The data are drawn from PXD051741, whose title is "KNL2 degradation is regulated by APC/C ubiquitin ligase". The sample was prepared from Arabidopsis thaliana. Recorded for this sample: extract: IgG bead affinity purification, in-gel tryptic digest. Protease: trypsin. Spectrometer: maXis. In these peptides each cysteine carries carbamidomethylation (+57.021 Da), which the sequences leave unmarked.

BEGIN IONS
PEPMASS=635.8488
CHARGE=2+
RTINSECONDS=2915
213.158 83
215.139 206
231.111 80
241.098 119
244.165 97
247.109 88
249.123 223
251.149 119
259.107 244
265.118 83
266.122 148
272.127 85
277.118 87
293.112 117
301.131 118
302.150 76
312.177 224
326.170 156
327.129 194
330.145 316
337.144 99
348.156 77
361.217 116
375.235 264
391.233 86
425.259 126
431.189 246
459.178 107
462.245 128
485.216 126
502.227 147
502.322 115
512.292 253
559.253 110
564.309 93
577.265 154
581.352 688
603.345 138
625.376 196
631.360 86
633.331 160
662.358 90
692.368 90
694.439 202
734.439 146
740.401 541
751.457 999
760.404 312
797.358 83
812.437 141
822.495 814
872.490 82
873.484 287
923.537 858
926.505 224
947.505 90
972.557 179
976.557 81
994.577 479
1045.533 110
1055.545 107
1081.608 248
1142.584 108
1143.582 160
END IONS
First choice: (ac)-FSATAGLGVIHR [medium]
Measured neutral mass: 1269.683 Da
Assigned peaks: internal-VI = 213.158, a2+ = 249.123, internal-IH = 251.149, b2-H2O+ = 259.107, b2+ = 277.118, y2+ = 312.177, b3-H2O+ = 330.145, b3+ = 348.156, y3+ = 425.259, b4-H2O+ = 431.189, b5-H2O+ = 502.227, b6-H2O+ = 559.253, b6+ = 577.265, y5+ = 581.352, y6+ = 694.439, y7-NH3+ = 734.439, y7+ = 751.457, y8+ = 822.495, y9+ = 923.537, y10-H2O+ = 976.557, y10+ = 994.577, y11+ = 1081.608